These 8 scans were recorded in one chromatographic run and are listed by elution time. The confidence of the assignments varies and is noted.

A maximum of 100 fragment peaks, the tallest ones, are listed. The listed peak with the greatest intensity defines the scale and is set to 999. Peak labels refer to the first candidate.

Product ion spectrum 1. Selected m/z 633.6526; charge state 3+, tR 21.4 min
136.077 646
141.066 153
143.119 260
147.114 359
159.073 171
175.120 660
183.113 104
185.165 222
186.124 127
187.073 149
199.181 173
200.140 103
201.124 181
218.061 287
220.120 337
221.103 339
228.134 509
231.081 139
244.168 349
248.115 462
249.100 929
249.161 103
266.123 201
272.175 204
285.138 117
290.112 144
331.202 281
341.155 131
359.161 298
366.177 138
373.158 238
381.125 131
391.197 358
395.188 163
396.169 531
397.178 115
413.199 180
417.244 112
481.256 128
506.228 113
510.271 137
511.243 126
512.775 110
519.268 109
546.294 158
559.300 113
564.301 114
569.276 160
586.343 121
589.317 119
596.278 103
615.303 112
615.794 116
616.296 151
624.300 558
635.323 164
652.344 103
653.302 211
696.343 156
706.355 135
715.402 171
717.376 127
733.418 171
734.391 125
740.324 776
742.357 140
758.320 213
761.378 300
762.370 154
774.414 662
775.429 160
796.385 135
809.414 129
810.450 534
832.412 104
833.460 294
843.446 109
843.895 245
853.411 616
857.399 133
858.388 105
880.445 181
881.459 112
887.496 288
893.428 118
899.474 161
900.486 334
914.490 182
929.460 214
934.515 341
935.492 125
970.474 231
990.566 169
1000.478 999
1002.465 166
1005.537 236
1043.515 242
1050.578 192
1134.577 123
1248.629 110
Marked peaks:
136.077	Imm-Y
175.120	y(1)+
185.165	a(2)+
417.244	y(3)+
546.294	y(4)+
761.378	y(6)+
762.370	y(13)++
832.412	y(7)+
843.895	y(14)++
893.428	y(15)++
929.460	y(8)+
970.474	b(8)+
ID: IVYGH[+57.0215]LDDPASQEIER [30%]; else something unlisted [70%]

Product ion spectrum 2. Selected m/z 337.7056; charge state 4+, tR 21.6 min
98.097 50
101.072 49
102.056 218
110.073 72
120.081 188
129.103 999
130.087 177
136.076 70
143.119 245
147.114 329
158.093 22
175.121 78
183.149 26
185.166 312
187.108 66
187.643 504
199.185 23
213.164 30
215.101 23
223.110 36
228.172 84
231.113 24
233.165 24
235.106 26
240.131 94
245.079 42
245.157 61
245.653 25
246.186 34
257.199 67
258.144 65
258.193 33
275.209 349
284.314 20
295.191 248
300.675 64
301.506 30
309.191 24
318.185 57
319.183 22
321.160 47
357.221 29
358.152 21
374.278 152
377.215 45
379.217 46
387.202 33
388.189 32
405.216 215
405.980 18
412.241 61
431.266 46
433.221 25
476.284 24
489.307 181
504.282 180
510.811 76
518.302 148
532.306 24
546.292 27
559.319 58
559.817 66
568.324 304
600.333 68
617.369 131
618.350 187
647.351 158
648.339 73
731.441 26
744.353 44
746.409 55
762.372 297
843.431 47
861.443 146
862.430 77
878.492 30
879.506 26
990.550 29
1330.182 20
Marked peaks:
102.056	Imm-E
120.081	Imm-F
129.103	y(1)-H2O+
130.087	y(1)-NH3+
147.114	y(1)+
185.166	a(2)+
187.643	y(3)++
213.164	b(2)+
228.172	internal VK
245.079	internal ED
245.157	y(4)++
257.199	y(2)-H2O+
258.144	internal DK[+14.0157]
275.209	y(2)+
300.675	b(5)-NH3++
309.191	b(5)++
357.221	b(6)-NH3++
374.278	y(3)+
379.217	y(9)+++
405.216	internal DK[+14.0157]F
412.241	y(10)+++
489.307	y(4)+
504.282	internal VDK[+14.0157]F
510.811	y(8)++
518.302	internal DK[+14.0157]FL
559.319	y(9)-H2O++
559.817	y(9)-NH3++
568.324	y(9)++
617.369	b(5)+
618.350	y(5)+
731.441	y(6)+
ID: LVDK[+14.0157]FLEDVKK [85%]; else something unlisted [15%]
Mods: methylation on K4
Calculated mass: 1346.7810 Da
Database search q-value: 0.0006
Source protein: Alpha-1-antitrypsin (SERPINA1, P01009)
Organism: Homo sapiens

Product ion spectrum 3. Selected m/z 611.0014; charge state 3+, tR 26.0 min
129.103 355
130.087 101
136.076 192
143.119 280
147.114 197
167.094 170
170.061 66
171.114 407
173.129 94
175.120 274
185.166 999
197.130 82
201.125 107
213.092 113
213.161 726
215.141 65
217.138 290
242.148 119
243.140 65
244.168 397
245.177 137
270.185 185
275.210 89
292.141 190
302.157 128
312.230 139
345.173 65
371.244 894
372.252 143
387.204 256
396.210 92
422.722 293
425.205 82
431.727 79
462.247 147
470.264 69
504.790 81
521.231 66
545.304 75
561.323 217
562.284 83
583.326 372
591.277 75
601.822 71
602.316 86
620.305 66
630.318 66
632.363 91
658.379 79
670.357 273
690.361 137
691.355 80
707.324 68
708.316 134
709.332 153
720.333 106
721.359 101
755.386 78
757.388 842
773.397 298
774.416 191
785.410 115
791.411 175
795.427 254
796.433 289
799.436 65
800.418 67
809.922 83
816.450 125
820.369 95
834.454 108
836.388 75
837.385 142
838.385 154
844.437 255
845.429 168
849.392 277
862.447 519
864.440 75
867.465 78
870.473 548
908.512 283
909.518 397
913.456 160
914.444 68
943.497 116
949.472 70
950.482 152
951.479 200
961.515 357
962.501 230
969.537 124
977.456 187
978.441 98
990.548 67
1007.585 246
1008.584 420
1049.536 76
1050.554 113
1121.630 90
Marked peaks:
167.094	a(1)+
175.120	y(1)+
270.185	internal AVV
292.141	b(2)+
345.173	b(3)-H2O+
371.244	y(3)+
387.204	b(7)-H2O++
396.210	b(7)++
422.722	b(8)-H2O++
431.727	b(8)++
462.247	b(4)+
561.323	b(5)+
583.326	y(5)+
670.357	y(6)+
690.361	b(6)+
757.388	y(7)+
773.397	b(7)-H2O+
791.411	b(7)+
834.454	a(8)+
844.437	b(8)-H2O+
862.447	b(8)+
870.473	y(8)+
943.497	b(9)-H2O+
961.515	b(9)+
969.537	y(9)+
ID: H[+57.0215]PAVVETAVISSPDPVR [70%]; else something unlisted [30%]

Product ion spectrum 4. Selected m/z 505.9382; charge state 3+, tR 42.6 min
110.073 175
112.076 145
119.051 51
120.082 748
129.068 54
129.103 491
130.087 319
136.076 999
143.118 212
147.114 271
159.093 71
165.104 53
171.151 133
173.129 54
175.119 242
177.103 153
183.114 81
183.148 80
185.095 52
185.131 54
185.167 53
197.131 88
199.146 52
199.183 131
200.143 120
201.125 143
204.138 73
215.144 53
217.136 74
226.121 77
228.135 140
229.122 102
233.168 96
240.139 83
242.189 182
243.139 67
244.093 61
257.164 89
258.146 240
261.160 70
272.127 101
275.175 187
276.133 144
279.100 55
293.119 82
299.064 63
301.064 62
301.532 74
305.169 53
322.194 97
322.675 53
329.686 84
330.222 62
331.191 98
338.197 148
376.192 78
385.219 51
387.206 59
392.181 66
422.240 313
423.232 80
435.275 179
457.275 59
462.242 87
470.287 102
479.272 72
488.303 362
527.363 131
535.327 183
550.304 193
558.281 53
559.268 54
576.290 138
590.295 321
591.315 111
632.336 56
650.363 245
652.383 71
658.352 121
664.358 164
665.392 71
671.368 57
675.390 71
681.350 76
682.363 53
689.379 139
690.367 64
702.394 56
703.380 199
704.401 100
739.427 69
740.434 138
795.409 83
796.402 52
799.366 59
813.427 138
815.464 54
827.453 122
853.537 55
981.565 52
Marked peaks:
120.082	Imm-F
129.103	y(1)-H2O+
130.087	y(1)-NH3+
136.076	Imm-Y
147.114	y(1)+
165.104	b(3)-H2O++
177.103	a(2)+
257.164	y(2)-H2O+
258.146	y(2)-NH3+
275.175	y(2)+
376.192	internal DIF
422.240	y(3)+
462.242	b(4)+
535.327	y(4)+
576.290	y(9)-H2O++
590.295	b(5)+
632.336	y(5)-H2O+
650.363	y(5)+
675.390	a(6)+
703.380	b(6)+
795.409	y(6)-H2O+
796.402	y(6)-NH3+
813.427	y(6)+
ID: GFK[+14.0157]DQIYDIFQK [65%]; else GFKD[+14.0157]QIYDIFQK [20%]; else something unlisted [15%]
The site of the modification is ambiguous.
Source protein: Eukaryotic initiation factor 4A-I (EIF4A1, P60842)
Organism: Homo sapiens

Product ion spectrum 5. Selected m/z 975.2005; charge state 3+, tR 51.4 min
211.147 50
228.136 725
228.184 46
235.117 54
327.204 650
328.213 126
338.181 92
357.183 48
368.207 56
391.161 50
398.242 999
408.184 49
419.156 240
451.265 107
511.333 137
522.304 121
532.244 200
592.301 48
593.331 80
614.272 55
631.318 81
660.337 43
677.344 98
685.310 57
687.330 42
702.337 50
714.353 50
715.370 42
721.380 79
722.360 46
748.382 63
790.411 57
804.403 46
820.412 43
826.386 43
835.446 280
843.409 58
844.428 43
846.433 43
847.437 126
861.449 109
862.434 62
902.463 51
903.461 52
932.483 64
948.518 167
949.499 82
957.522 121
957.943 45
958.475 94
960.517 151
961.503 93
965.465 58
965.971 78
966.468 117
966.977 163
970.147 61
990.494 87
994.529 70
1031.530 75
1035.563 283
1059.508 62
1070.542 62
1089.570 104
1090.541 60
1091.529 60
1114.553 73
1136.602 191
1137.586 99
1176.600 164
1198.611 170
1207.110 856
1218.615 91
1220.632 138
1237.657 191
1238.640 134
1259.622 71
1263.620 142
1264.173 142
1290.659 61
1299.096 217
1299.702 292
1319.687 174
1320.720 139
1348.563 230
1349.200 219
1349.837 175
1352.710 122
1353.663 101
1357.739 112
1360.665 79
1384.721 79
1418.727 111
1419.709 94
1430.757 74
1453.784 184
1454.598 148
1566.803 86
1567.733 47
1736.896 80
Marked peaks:
228.136	b(2)+
327.204	b(3)+
338.181	y(2)+
398.242	b(4)+
451.265	y(3)+
511.333	b(5)+
522.304	y(4)+
593.331	y(5)+
835.446	y(7)+
948.518	y(8)+
1035.563	y(9)+
1136.602	y(10)+
1198.611	y(22)-NH3++
1207.110	y(22)++
1220.632	y(11)-NH3+
1237.657	y(11)+
1290.659	y(24)-NH3++
1357.739	b(13)+
1566.803	y(14)+
1736.896	y(16)+
ID: [+57.0215]-VAVAIPNRPPDAVLTDTTSLNQAALYR [75%]; else something unlisted [25%]

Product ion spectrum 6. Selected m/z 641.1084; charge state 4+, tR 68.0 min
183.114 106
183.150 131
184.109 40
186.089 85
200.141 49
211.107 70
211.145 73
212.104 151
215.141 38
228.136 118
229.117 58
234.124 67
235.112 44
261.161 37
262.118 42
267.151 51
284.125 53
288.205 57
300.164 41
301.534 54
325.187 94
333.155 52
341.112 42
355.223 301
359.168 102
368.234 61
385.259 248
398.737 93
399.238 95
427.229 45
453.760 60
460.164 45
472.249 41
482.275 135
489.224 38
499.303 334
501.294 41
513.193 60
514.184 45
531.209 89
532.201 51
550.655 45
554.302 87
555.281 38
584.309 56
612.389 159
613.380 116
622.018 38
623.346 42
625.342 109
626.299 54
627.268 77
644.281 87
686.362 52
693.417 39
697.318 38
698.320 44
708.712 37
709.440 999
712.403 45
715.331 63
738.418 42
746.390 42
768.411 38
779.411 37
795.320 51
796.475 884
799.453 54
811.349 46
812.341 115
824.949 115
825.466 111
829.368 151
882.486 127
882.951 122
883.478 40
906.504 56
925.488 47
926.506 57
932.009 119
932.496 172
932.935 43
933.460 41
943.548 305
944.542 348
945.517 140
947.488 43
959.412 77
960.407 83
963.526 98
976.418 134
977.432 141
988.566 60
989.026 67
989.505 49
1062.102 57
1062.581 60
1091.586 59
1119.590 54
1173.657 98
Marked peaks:
200.141	a(2)+
211.107	b(2)-NH3+
228.136	b(2)+
288.205	y(2)+
325.187	b(3)+
399.238	y(3)-H2O+
453.760	y(8)++
482.275	y(9)++
501.294	y(14)+++
554.302	y(4)+
625.342	y(5)+
686.362	b(12)-NH3++
738.418	y(6)+
824.949	y(15)++
882.486	y(16)++
906.504	y(8)+
932.009	y(17)++
945.517	y(9)-H2O+
963.526	y(9)+
988.566	y(18)++
1062.102	y(19)++
1173.657	y(11)+
ID: LNPNFLVDFGK[+14.0157]EPLGPALAHELR [60%]; else LNPNFLVDFGKE[+14.0157]PLGPALAHELR [25%]; else LNPNFLVD[+14.0157]FGKEPLGPALAHELR [5%]
The site of the modification is ambiguous.
Source protein: Methanethiol oxidase (SELENBP1, Q13228)
Organism: Homo sapiens

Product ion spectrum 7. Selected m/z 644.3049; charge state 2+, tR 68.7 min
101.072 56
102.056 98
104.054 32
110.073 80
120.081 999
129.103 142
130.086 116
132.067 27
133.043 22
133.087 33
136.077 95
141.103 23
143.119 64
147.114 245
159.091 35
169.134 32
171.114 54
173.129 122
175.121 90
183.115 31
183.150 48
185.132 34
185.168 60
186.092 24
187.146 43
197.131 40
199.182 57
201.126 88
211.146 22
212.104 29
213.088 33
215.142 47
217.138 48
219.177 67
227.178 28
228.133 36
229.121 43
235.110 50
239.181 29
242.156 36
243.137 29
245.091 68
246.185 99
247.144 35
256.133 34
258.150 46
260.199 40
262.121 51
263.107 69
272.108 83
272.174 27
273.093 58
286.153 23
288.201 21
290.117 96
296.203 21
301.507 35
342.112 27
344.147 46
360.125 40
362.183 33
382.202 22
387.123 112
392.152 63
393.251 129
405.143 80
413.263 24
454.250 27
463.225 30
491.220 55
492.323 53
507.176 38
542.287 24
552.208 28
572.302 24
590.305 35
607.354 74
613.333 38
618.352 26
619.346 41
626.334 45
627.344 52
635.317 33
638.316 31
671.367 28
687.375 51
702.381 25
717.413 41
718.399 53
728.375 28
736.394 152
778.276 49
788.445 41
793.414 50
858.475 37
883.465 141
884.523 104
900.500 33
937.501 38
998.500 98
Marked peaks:
102.056	Imm-E
120.081	Imm-F
129.103	y(1)-H2O+
130.086	y(1)-NH3+
147.114	y(1)+
235.110	internal FD-CO
246.185	y(2)+
262.121	a(2)+
263.107	internal FD
272.108	b(2)-H2O+
273.093	b(2)-NH3+
290.117	b(2)+
344.147	internal EDV
387.123	b(3)-H2O+
392.152	internal DFE
393.251	y(3)+
405.143	b(3)+
491.220	internal FEDV
492.323	y(4)+
507.176	internal DFED
552.208	b(4)+
607.354	y(5)+
736.394	y(6)+
778.276	b(6)-H2O+
883.465	y(7)+
998.500	y(8)+
ID: [+27.9949]-NFDFEDVFVK [85%]; else something unlisted [15%]
Mods: formylation on the N-terminus
Calculated mass: 1286.5819 Da
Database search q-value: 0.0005
Source protein: NADH dehydrogenase [ubiquinone] 1 alpha subcomplex subunit 9, mitochondrial (NDUFA9, Q16795)
Organism: Homo sapiens

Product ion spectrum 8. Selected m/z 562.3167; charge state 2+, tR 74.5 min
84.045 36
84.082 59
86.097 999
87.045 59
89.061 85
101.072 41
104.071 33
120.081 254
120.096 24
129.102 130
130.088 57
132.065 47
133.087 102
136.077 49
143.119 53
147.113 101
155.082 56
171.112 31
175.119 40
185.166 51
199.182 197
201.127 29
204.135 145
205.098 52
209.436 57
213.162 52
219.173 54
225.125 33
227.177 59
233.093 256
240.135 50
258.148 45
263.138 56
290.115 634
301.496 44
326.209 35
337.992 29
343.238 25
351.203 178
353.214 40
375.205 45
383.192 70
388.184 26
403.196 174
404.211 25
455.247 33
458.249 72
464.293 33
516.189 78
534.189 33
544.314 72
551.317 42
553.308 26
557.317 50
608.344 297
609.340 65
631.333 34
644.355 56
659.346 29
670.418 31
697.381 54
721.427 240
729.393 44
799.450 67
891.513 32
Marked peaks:
84.082	Imm-K-NH3
86.097	Imm-L/I
120.081	Imm-F
129.102	y(1)-H2O+
130.088	y(1)-NH3+
143.119	internal GL-CO
147.113	y(1)+
171.112	internal GL
199.182	internal LL-CO
204.135	y(2)+
205.098	a(2)+
227.177	internal LL
233.093	b(2)+
240.135	internal LGS-H2O
258.148	internal LGS
290.115	b(3)+
351.203	y(3)+
375.205	a(4)+
403.196	b(4)+
464.293	y(4)+
551.317	y(5)+
553.308	p-H2O++
608.344	y(6)+
721.427	y(7)+
ID: [+27.9949]-GFGLLGSIFGK [90%]
Mods: formylation on the N-terminus
Calculated mass: 1122.6073 Da
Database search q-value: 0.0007
Source protein: Vitamin K epoxide reductase complex subunit 1-like protein 1 (VKORC1L1, Q8N0U8)
Organism: Homo sapiens

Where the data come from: Taxonomy: Homo sapiens. Sample details: material: kidney biopsy, formalin-fixed paraffin-embedded; clinical group: focal segmental glomerulosclerosis (children). Protease for the digest: trypsin. The mass spectrometer used was Q Exactive HF, with HCD as the fragmentation method.